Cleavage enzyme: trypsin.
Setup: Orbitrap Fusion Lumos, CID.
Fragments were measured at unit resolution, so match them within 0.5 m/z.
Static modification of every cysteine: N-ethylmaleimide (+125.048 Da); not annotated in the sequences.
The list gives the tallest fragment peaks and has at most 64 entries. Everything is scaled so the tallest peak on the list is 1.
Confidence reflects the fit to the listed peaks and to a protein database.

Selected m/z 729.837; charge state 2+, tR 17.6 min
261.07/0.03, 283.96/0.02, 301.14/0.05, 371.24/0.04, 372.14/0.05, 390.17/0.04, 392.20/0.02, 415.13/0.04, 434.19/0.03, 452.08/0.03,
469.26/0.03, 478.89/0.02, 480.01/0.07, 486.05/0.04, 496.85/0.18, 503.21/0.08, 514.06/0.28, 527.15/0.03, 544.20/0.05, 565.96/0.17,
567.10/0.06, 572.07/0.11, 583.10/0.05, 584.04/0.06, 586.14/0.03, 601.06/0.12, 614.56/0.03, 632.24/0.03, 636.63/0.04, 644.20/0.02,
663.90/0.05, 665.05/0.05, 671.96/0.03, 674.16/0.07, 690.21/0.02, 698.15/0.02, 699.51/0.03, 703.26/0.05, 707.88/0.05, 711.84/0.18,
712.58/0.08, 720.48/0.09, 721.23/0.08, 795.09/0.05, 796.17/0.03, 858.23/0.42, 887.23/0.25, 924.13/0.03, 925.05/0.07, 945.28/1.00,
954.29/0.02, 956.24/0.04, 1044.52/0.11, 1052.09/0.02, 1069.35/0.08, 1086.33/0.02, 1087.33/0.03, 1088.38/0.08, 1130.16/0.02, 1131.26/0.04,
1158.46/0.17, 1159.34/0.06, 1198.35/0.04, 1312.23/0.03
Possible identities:
  NGENVSPEEIENK: very strong, 99%
Elemental formula: C59H95N17O26
Theoretical neutral mass: 1457.6634 Da
Share of listed intensity explained: 53%
Cleavages seen: 10 of 12
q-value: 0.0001
Observed mass: 1457.659 Da
Fragment annotation: 945.28: y(8); 858.23: y(7); 514.06: b(5); 1158.46: y(10); 601.06: b(6); 1044.52: y(9); 720.48: p-H2O(2+); 1069.35: b(10); 503.21: y(4); 1159.34: y(10) 13C; 584.04: b(6)-NH3; 583.10: b(6)-H2O; 956.24: b(9); 415.13: b(4); 390.17: y(3); 1198.35: b(11); 632.24: y(5); 261.07: y(2); 698.15: b(7); 283.96: b(3)-NH3; 644.20: y(11)(2+)